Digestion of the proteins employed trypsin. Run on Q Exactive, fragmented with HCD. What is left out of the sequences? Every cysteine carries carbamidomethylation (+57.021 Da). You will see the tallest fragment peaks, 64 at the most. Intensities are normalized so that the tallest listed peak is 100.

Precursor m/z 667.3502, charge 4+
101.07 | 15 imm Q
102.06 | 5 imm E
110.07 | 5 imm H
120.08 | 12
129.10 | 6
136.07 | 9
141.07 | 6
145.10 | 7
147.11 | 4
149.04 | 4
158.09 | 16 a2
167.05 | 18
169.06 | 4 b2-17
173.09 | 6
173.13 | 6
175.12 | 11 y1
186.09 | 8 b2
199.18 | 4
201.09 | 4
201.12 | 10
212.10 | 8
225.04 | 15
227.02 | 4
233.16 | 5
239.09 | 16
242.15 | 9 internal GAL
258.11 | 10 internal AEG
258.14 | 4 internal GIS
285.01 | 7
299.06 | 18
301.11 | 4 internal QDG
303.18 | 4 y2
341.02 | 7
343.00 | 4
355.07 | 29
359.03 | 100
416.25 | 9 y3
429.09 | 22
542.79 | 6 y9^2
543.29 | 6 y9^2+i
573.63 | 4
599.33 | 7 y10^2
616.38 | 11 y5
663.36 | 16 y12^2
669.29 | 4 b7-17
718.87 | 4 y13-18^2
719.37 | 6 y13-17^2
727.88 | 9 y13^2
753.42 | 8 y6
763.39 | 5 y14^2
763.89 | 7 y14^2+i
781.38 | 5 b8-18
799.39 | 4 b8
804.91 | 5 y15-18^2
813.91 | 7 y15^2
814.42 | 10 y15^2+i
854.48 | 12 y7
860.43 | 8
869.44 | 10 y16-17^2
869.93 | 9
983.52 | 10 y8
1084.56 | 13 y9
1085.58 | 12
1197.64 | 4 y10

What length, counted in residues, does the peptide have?
The peptide has 25 residues.

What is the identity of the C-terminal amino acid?
That is arginine (R).

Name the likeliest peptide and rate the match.
NAQDGISLIQTAEGALTETHSILQR
Match probability: 99%
Competing matches: none close

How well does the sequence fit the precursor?
Against the calculated m/z of 667.3491, the error is +1.7 ppm.

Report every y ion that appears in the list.
y1, y2, y3, y5, y6, y7, y8, y9, y10, y12, y13, y14 and y15.

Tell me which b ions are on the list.
b2 and b8.

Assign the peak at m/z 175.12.
At m/z 175.12: y1, corresponding to the last residue (R), charge 1+.